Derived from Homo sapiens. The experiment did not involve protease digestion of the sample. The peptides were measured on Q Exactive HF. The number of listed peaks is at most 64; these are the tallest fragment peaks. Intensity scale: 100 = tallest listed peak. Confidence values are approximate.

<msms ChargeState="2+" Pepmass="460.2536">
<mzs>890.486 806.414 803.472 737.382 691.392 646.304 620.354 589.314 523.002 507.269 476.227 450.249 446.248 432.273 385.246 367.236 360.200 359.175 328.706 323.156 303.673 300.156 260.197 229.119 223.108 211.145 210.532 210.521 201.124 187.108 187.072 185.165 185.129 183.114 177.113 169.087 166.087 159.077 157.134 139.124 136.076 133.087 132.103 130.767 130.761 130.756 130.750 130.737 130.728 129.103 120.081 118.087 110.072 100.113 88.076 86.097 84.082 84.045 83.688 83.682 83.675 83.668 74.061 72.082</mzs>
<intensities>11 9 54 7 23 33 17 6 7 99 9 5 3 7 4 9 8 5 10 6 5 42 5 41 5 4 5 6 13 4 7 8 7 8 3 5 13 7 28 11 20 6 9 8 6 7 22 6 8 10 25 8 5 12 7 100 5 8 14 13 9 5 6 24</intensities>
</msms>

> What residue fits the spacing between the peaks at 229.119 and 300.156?
Measured gap 71.037 versus residue mass 71.037: a match to alanine (A).

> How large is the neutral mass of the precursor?
Applying (m/z − 1.00728) × 2 yields 918.493 Da.

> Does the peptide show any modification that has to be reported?
Nope.

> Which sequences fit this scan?
IDAIGGARF, probability 99%

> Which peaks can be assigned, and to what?
86.097 immonium L/I | 507.269 y5 | 300.156 b3 | 229.119 b2 | 157.134 AI-CO internal | 120.081 immonium F | 691.392 y7 | 620.354 y6 | 166.087 y1 | 201.124 a2 | 806.414 y8 | 159.077 DA-CO internal | 187.072 DA internal | 185.129 AI internal | 450.249 y4

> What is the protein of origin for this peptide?
26S proteasome regulatory subunit 7 (PSMC2, P35998), residues 277 to 285.

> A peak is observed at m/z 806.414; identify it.
m/z 806.414 is y8: the last 8 residues (DAIGGARF), charge 1+.

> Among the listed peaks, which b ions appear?
b2 and b3.